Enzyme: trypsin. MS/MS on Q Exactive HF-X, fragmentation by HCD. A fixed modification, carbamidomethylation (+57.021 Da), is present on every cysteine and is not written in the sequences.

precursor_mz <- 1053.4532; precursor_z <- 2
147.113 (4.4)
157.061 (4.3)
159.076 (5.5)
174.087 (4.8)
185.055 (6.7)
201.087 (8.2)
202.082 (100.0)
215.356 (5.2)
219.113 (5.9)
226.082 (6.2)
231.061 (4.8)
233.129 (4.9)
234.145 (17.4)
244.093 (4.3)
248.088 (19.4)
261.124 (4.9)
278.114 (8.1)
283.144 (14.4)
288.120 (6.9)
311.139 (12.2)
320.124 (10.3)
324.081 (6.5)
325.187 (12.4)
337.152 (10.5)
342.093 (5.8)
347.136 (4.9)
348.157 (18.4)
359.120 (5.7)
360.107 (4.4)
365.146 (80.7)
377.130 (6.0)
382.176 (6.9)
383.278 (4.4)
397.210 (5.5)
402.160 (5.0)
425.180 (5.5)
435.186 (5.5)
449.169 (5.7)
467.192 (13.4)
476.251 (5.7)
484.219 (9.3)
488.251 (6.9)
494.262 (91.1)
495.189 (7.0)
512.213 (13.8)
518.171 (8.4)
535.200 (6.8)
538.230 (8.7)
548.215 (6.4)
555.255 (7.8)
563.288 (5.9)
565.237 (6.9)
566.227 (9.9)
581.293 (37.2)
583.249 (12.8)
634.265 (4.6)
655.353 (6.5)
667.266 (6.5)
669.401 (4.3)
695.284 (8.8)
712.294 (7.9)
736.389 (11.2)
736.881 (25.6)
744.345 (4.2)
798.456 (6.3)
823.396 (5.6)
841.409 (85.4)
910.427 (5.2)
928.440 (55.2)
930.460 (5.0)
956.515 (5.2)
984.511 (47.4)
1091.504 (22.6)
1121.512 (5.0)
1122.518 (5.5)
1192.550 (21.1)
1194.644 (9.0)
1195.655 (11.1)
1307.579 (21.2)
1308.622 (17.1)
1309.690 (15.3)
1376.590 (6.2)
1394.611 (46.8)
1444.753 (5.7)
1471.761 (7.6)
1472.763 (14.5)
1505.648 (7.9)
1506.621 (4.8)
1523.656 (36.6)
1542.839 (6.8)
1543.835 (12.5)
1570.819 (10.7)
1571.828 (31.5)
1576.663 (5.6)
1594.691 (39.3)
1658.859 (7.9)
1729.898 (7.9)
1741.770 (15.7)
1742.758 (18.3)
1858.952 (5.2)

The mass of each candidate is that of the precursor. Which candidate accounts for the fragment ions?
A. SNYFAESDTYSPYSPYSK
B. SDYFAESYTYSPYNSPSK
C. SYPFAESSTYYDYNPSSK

Select A (SNYFAESDTYSPYSPYSK). The counts of b and y ions that match are 19 for A, 2 for B and 3 for C.

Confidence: confident
Annotation:
y1: 147.113
y2: 234.145
y3: 397.210
y4: 494.262
y5: 581.293
y7: 841.409
y8: 928.440
y9: 1091.504
y10: 1192.550
y11: 1307.579
y12: 1394.611
y13: 1523.656
y14: 1594.691
y15: 1741.770
b2: 202.082
b3: 365.146
b4: 512.213
b5: 583.249
b6: 712.294
y4-H2O: 476.251
y5-H2O: 563.288
y7-H2O: 823.396
y8-H2O: 910.427
y12-H2O: 1376.590
y13-H2O: 1505.648
y13-NH3: 1506.621
b2-NH3: 185.055
b3-H2O: 347.136
b4-NH3: 495.189
b5-H2O: 565.237
b5-NH3: 566.227
a2: 174.087
a3: 337.152
a4: 484.219
a5: 555.255
internal AE: 201.087
internal FA: 219.113
internal PY-CO: 233.129
internal PY: 261.124
internal NY: 278.114
internal YF-CO: 283.144
internal AES: 288.120
internal YF: 311.139
internal FAE: 348.157
internal YFA: 382.176
internal NYF: 425.180
internal FAES: 435.186